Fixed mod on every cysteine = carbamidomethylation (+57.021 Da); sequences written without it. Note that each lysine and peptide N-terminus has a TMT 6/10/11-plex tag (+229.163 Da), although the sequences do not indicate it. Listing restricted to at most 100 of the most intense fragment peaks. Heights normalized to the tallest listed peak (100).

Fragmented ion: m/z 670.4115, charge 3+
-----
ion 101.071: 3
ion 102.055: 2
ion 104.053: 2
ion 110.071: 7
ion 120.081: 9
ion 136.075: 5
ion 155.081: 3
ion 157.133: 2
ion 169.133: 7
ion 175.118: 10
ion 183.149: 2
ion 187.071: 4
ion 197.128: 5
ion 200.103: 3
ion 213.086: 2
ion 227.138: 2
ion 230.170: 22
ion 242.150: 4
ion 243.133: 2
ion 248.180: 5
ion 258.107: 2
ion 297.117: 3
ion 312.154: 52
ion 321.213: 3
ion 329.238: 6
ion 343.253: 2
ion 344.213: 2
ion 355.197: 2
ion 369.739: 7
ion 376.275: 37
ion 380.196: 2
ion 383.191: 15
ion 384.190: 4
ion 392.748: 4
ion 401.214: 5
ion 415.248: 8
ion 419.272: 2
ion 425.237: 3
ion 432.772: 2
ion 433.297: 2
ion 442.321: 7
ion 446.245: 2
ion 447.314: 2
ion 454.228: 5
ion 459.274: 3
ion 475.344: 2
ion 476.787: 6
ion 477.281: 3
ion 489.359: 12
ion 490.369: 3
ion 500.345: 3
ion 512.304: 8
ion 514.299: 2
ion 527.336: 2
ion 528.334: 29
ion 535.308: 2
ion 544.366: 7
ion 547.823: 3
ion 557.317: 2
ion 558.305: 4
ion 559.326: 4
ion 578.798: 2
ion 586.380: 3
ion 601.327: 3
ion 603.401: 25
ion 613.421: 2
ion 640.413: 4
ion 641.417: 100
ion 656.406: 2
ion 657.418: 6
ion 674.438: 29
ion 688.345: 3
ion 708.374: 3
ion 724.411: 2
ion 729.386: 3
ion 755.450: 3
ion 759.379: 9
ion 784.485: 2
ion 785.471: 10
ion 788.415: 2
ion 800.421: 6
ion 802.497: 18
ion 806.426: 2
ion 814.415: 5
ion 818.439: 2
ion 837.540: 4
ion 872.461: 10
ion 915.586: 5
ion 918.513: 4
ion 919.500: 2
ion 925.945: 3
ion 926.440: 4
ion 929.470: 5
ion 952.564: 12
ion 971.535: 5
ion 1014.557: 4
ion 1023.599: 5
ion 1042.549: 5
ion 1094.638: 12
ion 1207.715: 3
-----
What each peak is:
376.275  y1
489.359  y2
603.401  y3
674.438  y4
802.497  y5
915.586  y6
344.213  b1
415.248  b2
528.334  b3
641.417  b4
837.540  b6
952.564  b7
1023.599  b8
1094.638  b9
1207.715  b10
586.380  y3-NH3
657.418  y4-NH3
785.471  y5-NH3
613.421  a4
169.133  internal PV-CO
187.071  internal DA
197.128  internal PV
200.103  internal QA
242.150  internal IQ
258.107  internal DAA
312.154  internal PVD
383.191  internal PVDA
425.237  internal IPVD
454.228  internal PVDAA
101.071  imm(Q)
230.170  cleaved tag
Candidate peptides:
- NAIIPVDAAIQANLK	99%
Mods: only the fixed ones; Molecular formula: C85[13C]8H159N21[15N]2O25; Intensity explained: 64%; Bonds covered: 13 of 14; Order taken from the database: P5-V6

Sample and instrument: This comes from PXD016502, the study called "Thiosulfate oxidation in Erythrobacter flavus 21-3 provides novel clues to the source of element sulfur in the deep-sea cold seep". The biological material was derived from Qipengyuania flava. Recorded for this sample: strain: 21-3; genome: CP032228; material: cells; genotype: wild type; medium: 2216E marine broth in artificial seawater. Proteolysis was carried out with trypsin. MS2 spectra: HCD, acquired on Q Exactive Plus.